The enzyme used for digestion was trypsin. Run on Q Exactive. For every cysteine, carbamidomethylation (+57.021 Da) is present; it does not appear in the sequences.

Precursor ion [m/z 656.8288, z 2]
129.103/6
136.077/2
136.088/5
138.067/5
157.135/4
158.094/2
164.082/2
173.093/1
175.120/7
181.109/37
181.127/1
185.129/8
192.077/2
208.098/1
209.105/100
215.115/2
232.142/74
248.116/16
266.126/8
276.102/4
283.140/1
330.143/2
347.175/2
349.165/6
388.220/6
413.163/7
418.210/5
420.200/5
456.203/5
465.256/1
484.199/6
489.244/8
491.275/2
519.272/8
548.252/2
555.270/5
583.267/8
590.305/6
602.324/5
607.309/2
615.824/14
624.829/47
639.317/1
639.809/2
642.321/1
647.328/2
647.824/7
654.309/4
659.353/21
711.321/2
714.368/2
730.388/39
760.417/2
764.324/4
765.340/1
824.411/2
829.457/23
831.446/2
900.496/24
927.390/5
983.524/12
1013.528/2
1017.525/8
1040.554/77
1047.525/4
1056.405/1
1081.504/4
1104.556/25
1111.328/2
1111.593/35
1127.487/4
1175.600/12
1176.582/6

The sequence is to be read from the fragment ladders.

The precursor m/z of 656.8288 at charge 2+ translates to a neutral mass of 1311.643 Da.

y ions read from the C-terminal end; the starting point is water plus a proton (19.018):
y1 175.120: +156.102 = R
y2 232.142: +57.022 = G
y3 347.175: +115.033 = D
y4 418.210: +71.035 = A
y5 489.244: +71.034 = A
y6 602.324: +113.080 = L/I
y7 659.353: +57.029 = G
y8 730.388: +71.035 = A
y9 829.457: +99.069 = V
y10 900.496: +71.039 = A
y11 1047.525: +147.029 = M(+15.99)
y12 1104.556: +57.031 = G
y13 1175.600: +71.044 = A
Taking the last y ion from MH+ leaves 137.05 = H

Reading from the N-terminal end, the b series starts at a proton (1.007):
b2 209.105: +208.098 = a gap, perhaps A + H
b3 266.126: +57.021 = G
b4 413.163: +147.037 = M(+15.99)
b5 484.199: +71.036 = A
b6 583.267: +99.068 = V
b7 654.309: +71.042 = A
b8 711.321: +57.012 = G
b9 824.411: +113.090 = L/I
b 1081.504: +257.093 = a gap, perhaps C(+57.02) + P, or E + Q
End of the b ladder to MH+ - H2O: 213.14 = a gap, perhaps G + R

HAGM[+15.9949]AVAGLAADGR is the matched peptide, and its calculated mass is 1311.635 Da. Note that the steps do not separate L from I.

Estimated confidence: 99%
Peak labels: 157.135 int LA-CO | 158.094 y1-NH3 | 175.120 y1 | 181.109 a2 | 185.129 int LA | 209.105 b2 | 215.115 y2-NH3 | 232.142 y2 | 248.116 b3-H2O | 266.126 b3 | 276.102 int AGM[+15.9949] | 330.143 y3-NH3 | 347.175 y3 | 349.165 b4-CH4SO | 413.163 b4 | 418.210 y4 | 420.200 b5-CH4SO | 456.203 a5 | 484.199 b5 | 489.244 y5 | 519.272 b6-CH4SO | 555.270 a6 | 583.267 b6 | 590.305 b7-CH4SO | 602.324 y6 | 624.829 precursor-CH4SO++ | 642.321 y7-NH3 | 647.328 b8-CH4SO | 647.824 precursor-H2O++ | 654.309 b7 | 659.353 y7 | 711.321 b8 | 730.388 y8 | 760.417 b9-CH4SO | 824.411 b9 | 829.457 y9 | 831.446 b10-CH4SO | 900.496 y10 | 1040.554 y12-CH4SO | 1047.525 y11 | 1081.504 b12 | 1104.556 y12 | 1111.593 y13-CH4SO | 1175.600 y13